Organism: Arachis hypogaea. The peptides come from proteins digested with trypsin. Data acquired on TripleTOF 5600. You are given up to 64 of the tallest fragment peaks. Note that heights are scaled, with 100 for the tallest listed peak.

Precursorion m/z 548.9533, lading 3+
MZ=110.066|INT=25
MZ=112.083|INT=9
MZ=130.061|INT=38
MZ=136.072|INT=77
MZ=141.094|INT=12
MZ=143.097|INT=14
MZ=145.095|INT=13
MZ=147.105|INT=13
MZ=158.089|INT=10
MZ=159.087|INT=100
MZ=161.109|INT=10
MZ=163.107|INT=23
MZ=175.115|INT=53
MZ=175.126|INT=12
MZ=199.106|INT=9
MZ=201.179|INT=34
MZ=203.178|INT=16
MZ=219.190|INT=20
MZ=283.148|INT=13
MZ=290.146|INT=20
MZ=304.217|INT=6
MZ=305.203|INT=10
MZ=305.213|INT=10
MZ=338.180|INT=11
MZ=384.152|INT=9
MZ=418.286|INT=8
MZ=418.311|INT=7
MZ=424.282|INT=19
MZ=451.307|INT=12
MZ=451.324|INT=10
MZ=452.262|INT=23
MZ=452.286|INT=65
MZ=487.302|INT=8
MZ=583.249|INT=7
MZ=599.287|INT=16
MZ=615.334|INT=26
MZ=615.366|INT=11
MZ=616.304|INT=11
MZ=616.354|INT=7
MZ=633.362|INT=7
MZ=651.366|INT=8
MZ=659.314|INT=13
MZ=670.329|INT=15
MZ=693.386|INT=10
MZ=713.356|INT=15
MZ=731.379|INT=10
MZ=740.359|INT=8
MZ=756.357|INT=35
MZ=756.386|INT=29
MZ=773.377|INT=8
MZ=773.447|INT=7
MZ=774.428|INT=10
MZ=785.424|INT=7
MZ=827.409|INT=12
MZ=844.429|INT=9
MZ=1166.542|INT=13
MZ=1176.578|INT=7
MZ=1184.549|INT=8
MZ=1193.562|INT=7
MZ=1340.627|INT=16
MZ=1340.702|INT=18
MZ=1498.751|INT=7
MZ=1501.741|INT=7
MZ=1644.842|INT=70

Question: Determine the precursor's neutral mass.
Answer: That works out to 1643.838 Da: (m/z − 1.00728) × 3.

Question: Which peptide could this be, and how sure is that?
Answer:
1. (itraq8)-FYWAPTREDR | confident, 99%

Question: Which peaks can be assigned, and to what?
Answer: 1644.842: p | 452.286: b1 | 756.357: y6-NH3 | 615.334: b2 | 290.146: y2 | 424.282: a1 | 659.314: y5-NH3 | 827.409: y7-NH3 | 305.213: whole tag | 844.429: y7 | 773.377: y6 | 1193.562: y9

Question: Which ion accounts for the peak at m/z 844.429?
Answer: Peak m/z 844.429 -> y7: the last 7 residues (APTREDR), charge 1+.

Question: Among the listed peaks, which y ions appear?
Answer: y2, y6, y7 and y9.

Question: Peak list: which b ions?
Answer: b1 and b2.

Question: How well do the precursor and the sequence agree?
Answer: +1.1 ppm, based on a calculated m/z of 548.9527.